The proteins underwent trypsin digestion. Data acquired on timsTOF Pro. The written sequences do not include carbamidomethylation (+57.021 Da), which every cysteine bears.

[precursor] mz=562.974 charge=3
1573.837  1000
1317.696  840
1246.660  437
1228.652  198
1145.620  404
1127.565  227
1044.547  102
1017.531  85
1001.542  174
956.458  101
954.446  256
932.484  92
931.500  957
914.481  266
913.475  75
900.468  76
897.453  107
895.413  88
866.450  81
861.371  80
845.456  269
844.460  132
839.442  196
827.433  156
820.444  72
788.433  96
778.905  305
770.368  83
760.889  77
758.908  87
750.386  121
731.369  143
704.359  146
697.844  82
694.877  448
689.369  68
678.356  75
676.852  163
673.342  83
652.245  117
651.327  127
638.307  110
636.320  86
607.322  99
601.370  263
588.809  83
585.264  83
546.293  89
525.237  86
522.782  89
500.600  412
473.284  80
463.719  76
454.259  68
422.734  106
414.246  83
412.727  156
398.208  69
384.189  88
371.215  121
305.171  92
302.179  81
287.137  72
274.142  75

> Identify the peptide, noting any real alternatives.
LGQAATTLSGGEAQRVK (confidence 99%)

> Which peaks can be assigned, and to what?
y(8)++ at 422.73, y(5) at 601.37, y(14)++ at 694.88, y(15)-NH3++ at 750.39, y(15)++ at 758.91, y(16)-NH3++ at 778.91, y(8)-NH3 at 827.43, y(8) at 844.46, b(10) at 900.47, y(9)-H2O at 913.48, y(9)-NH3 at 914.48, y(9) at 931.50, y(11) at 1145.62, y(12)-H2O at 1228.65, y(12) at 1246.66, y(13) at 1317.70, y(16) at 1573.84

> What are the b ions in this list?
b10.

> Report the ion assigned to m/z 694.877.
Identity of m/z 694.877: y(14)++ - the last 14 residues (AATTLSGGEAQRVK), charge 2+.

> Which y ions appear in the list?
y5, y8, y9, y11, y12, y13, y14, y15 and y16.